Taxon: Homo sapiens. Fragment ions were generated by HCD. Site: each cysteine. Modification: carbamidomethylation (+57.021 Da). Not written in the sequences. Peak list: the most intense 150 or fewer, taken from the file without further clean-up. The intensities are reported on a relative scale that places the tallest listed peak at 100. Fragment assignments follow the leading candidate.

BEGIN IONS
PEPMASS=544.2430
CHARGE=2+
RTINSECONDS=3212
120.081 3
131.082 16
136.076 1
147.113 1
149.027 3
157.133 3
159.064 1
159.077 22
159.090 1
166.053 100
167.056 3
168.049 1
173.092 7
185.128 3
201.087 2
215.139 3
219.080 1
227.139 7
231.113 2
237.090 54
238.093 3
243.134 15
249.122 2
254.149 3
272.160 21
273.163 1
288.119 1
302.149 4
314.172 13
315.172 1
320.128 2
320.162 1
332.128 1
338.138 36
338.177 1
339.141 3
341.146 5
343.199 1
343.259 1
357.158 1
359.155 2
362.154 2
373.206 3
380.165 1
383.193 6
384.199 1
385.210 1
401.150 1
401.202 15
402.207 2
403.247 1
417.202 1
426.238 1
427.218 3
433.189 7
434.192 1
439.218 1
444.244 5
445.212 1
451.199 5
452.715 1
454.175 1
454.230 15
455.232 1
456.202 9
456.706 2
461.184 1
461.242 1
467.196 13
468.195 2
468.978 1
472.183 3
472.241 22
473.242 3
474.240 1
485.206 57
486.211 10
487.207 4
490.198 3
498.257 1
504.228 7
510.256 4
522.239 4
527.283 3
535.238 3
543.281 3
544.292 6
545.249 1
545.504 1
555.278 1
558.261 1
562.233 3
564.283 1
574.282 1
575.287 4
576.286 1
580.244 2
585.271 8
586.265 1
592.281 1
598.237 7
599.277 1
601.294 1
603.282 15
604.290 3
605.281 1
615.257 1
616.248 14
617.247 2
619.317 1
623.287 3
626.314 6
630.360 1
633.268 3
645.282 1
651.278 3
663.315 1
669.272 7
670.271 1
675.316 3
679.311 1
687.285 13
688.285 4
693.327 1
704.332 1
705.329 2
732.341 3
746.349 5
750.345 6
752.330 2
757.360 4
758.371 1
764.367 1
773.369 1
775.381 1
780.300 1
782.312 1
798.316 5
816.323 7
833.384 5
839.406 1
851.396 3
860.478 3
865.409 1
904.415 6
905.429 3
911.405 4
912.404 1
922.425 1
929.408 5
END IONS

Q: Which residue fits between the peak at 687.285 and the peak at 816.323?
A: It works out to 129.038, which fits glutamate (E) (residue mass 129.043).

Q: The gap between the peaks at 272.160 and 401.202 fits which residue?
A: The step is 129.042; glutamate (E) has residue mass 129.043 and matches it.

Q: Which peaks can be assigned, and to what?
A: 166.053: y1 +M(+15.99), 237.090: y2 +A, 338.138: y3 +T, 485.206: y4 +F, 616.248: y5 +M, 687.285: y6 +A, 816.323: y7 +E, 929.408: y8 +L, 159.077: b2 +SA, 272.160: b3 +L, 401.202: b4 +E, 472.241: b5 +A, 603.282: b6 +M, 750.345: b7 +F, 851.396: b8 +T, 922.425: b9 +A, 173.092: y2-CH4SO, 219.080: y2-H2O, 320.128: y3-H2O, 467.196: y4-H2O, 598.237: y5-H2O, 623.287: y6-CH4SO, 669.272: y6-H2O, 752.330: y7-CH4SO, 798.316: y7-H2O, 865.409: y8-CH4SO, 911.405: y8-H2O, 254.149: b3-H2O, 383.193: b4-H2O, 454.230: b5-H2O, 585.271: b6-H2O, 732.341: b7-H2O, 833.384: b8-H2O, 904.415: b9-H2O, 131.082: a2, 373.206: a4, 444.244: a5, 575.287: a6, 535.238: parent-H2O++, 157.133: int. AL-CO, 185.128: int. AL, 201.087: int. EA, 215.139: int. LE-CO, 231.113: int. FT-H2O, 243.134: int. LE, 249.122: int. FT, 302.149: int. FTA-H2O, 314.172: int. ALE, 320.162: int. FTA, 332.128: int. EAM, 362.154: int. MFT-H2O, 380.165: int. MFT, 385.210: int. ALEA, 445.212: int. LEAM, 451.199: int. AMFT, 120.081: Imm-F, 167.056: y1 isotope, 238.093: y2 isotope, 273.163: b3 isotope, 315.172: int. ALE isotope, 339.141: y3 isotope, 384.199: b4-H2O isotope, 402.207: b4 isotope, 455.232: b5-H2O isotope, 468.195: y4-H2O isotope, 473.242: b5 isotope, 486.211: y4 isotope, 576.286: a6 isotope, 604.290: b6 isotope, 617.247: y5 isotope, 670.271: y6-H2O isotope, 688.285: y6 isotope, 912.404: y8-H2O isotope

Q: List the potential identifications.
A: SALEAMFTAM(+15.99) (secure)

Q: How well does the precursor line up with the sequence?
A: The m/z should be 544.2436 in theory, so the error is -1.0 ppm.